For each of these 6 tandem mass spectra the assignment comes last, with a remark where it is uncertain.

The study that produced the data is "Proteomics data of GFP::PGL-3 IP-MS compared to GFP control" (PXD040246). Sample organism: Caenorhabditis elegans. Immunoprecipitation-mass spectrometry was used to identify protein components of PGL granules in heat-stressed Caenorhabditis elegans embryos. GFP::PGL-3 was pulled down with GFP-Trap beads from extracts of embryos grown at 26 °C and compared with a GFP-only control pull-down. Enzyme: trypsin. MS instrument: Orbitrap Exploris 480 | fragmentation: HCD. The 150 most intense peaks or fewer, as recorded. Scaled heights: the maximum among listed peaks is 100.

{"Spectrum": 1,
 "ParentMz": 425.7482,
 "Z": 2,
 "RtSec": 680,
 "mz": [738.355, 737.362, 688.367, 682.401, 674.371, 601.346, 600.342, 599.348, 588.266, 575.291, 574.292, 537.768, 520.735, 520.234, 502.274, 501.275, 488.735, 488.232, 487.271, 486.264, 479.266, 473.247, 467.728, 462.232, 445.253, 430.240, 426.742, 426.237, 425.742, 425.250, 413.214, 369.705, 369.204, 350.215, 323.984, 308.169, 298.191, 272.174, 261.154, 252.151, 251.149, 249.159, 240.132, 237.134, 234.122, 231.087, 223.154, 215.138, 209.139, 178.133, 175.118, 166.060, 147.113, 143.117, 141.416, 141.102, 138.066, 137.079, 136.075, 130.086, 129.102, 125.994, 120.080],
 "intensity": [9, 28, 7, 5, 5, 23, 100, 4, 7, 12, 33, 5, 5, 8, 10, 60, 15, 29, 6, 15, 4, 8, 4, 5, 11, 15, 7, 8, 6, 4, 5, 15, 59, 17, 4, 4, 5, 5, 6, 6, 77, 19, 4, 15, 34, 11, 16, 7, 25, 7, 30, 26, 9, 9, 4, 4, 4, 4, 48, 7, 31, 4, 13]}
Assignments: y(1) at 175.118 | internal HV-CO at 209.139 | a(2) at 223.154 | internal HV at 237.134 | internal APA at 240.132 | b(2) at 251.149 | b(2) 13C at 252.151 | internal HVA at 308.169 | b(3) at 350.215 | y(7)^2+ at 369.204 | y(7)^2+ 13C at 369.705 | y(4)-NH3 at 413.214 | y(4) at 430.240 | y(5) at 501.275 | y(5) 13C at 502.274 | y(6) at 600.342 | y(6) 13C at 601.346
Matches:
1. LHVAPASR, probability 85%
Calculated mass: 849.4821 Da
Mass error: -0.3 ppm
Intensity explained: 49%
Bond coverage: 5 of 7
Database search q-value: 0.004
Order not shown by the fragments: P5-S7

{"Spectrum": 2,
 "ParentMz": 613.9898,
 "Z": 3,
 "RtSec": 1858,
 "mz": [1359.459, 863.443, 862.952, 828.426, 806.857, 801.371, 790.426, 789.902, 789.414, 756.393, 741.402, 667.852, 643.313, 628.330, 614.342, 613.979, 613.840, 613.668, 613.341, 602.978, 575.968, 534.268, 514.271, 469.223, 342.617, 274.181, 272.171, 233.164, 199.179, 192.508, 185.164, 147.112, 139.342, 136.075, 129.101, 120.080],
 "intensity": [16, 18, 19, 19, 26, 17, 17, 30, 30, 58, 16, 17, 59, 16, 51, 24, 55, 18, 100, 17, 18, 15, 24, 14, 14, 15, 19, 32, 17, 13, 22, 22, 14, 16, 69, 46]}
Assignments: y(2) at 272.171 | y(4) at 514.271 | b(10)-NH3^2+ at 534.268 | b(6) at 628.330 | y(5) at 643.313 | b(7) at 741.402 | y(6) at 756.393
Matches:
1. KEGLEALNTQIEQNPR, probability 90%
Calculated mass: 1838.9486 Da
Mass error: -0.6 ppm
Intensity explained: 21%
Bond coverage: 6 of 15
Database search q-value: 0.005
Order not shown by the fragments: K1-A6, N8-Q10, Q13-N14, P15-R16

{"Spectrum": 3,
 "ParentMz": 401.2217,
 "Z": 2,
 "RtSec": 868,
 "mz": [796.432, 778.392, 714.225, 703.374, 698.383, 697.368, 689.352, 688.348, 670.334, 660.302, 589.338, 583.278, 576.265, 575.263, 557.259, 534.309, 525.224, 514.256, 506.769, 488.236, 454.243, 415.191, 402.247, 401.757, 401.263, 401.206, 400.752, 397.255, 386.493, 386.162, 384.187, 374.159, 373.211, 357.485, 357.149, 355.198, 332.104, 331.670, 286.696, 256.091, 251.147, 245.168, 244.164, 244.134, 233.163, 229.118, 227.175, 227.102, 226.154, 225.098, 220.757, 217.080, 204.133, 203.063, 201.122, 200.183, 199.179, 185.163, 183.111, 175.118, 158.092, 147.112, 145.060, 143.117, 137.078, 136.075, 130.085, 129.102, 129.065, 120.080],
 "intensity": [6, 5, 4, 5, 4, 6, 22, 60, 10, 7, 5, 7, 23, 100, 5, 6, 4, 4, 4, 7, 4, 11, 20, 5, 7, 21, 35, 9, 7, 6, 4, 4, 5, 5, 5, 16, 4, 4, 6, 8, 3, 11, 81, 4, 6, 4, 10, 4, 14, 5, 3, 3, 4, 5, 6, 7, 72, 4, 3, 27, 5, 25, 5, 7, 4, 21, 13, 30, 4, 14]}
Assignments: y(1)-H2O at 129.102 | y(1)-NH3 at 130.085 | y(1) at 147.112 | internal LS-H2O at 183.111 | a(2) at 199.179 | a(2) 13C at 200.183 | internal LS at 201.122 | internal SD at 203.063 | y(2)-H2O at 226.154 | internal EP at 227.102 | b(2) at 227.175 | y(2) at 244.164 | y(2) 13C at 245.168 | y(3)-H2O at 355.198 | y(3) at 373.211 | y(4) at 488.236 | y(5)-H2O at 557.259 | y(5) at 575.263 | y(5) 13C at 576.265 | y(6)-H2O at 670.334 | y(6) at 688.348 | y(6) 13C at 689.352
Matches:
1. ILSDEPK, probability 98%
Calculated mass: 800.4280 Da
Mass error: +1.1 ppm
Intensity explained: 60%
Bond coverage: 6 of 6
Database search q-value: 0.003
Order not shown by the fragments: none

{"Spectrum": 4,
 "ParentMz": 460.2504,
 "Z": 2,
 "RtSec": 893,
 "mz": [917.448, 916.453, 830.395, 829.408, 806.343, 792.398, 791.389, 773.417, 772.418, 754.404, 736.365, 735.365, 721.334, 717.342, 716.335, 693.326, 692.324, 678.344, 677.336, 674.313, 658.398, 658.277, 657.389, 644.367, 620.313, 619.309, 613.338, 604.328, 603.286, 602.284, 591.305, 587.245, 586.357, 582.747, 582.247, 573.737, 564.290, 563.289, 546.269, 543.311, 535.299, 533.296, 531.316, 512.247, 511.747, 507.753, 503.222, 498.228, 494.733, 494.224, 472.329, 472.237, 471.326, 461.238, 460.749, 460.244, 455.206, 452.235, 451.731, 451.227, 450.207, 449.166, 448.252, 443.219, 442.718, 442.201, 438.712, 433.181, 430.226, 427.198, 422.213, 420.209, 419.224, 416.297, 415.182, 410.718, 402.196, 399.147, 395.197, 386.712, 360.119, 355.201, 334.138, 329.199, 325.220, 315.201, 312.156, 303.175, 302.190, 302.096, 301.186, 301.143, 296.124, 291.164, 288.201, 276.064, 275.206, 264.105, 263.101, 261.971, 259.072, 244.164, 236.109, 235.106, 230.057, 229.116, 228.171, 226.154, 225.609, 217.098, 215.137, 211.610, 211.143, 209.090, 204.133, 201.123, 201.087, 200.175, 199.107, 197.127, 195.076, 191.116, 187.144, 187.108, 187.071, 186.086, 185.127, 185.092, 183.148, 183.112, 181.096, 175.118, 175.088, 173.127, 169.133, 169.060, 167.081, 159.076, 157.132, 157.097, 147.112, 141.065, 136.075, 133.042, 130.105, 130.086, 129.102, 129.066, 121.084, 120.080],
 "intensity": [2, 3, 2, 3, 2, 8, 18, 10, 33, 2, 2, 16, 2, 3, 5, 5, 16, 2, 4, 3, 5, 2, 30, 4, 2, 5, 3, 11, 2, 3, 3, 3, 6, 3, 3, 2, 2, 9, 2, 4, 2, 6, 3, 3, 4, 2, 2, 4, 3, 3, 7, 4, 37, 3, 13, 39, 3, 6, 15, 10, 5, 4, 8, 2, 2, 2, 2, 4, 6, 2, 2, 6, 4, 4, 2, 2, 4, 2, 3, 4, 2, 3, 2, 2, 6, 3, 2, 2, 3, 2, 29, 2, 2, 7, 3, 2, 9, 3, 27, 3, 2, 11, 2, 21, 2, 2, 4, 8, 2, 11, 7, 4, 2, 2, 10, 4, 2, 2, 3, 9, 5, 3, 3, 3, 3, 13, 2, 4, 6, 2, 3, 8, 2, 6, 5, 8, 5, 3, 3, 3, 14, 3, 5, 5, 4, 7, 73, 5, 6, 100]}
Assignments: imm(F) at 120.080 | imm(F) 13C at 121.084 | y(1)-H2O at 129.102 | y(1)-NH3 at 130.086 | y(1)-H2O 13C at 130.105 | y(1) at 147.112 | a(2) at 235.106 | a(2) 13C at 236.109 | b(2) at 263.101 | b(2) 13C at 264.105 | y(2) at 275.206 | internal DAD at 302.096 | internal DPV at 312.156 | internal PVK at 325.220 | y(6)^2+ at 329.199 | b(3) at 334.138 | y(7)^2+ at 386.712 | internal DADP at 399.147 | b(4) at 449.166 | precursor-NH3^2+ at 451.731 | precursor-NH3^2+ 13C at 452.235 | precursor^2+ at 460.244 | precursor^2+ 13C at 460.749 | y(4) at 471.326 | y(4) 13C at 472.329 | y(5) at 586.357 | y(6) at 657.389 | y(7)-H2O at 754.404 | y(7) at 772.418 | y(7) 13C at 773.417
Matches:
1. FDADPVKK, probability 85%
Calculated mass: 918.4811 Da
Mass error: +5.6 ppm
Intensity explained: 48%
Bond coverage: 6 of 7
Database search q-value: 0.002
Order not shown by the fragments: P5-V6

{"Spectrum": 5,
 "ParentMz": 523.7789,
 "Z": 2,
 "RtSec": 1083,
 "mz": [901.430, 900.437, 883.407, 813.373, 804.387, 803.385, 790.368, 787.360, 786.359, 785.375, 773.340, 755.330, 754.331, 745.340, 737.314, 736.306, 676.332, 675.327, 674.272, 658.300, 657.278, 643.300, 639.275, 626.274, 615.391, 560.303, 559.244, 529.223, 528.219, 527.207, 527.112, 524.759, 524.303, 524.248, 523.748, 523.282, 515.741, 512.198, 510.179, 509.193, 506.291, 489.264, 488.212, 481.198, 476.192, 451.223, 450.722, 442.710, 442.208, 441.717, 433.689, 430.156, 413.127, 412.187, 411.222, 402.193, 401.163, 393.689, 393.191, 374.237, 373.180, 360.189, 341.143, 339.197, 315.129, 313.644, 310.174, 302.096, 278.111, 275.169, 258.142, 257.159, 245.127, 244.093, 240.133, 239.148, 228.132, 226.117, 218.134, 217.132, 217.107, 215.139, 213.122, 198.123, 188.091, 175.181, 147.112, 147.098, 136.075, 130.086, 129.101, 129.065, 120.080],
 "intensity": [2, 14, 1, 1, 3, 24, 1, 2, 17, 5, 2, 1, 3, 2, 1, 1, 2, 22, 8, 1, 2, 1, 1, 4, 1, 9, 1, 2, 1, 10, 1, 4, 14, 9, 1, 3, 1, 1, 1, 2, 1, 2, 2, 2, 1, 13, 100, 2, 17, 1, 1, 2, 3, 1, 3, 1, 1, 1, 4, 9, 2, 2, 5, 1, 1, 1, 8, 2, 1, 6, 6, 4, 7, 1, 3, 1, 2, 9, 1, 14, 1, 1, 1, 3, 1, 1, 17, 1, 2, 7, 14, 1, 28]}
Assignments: y(1)-H2O at 129.101 | y(1)-NH3 at 130.086 | y(1) at 147.112 | internal LN at 228.132 | internal DAD at 302.096 | y(3) at 374.237 | b(8)-H2O^2+ at 441.717 | b(8)-NH3^2+ at 442.208 | b(8)-NH3^2+ 13C at 442.710 | b(8)^2+ at 450.722 | b(8)^2+ 13C at 451.223 | y(4) at 489.264 | y(6)-NH3 at 658.300 | y(6) at 675.327 | y(6) 13C at 676.332 | b(8)-NH3 at 883.407 | b(8) at 900.437
Matches:
1. KKDADDLNK, probability 45%

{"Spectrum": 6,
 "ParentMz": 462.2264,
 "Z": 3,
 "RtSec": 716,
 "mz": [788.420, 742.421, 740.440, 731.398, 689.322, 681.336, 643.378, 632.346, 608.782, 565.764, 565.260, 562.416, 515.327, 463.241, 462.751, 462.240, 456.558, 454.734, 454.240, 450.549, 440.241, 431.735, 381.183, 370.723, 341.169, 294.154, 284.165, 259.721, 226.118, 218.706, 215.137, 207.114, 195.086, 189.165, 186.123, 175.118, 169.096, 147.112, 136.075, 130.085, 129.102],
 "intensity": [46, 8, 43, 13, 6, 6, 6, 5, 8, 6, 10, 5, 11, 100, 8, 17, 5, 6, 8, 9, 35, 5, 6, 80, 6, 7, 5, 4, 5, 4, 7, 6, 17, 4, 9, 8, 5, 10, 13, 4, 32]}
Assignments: no assignments
Matches: unidentified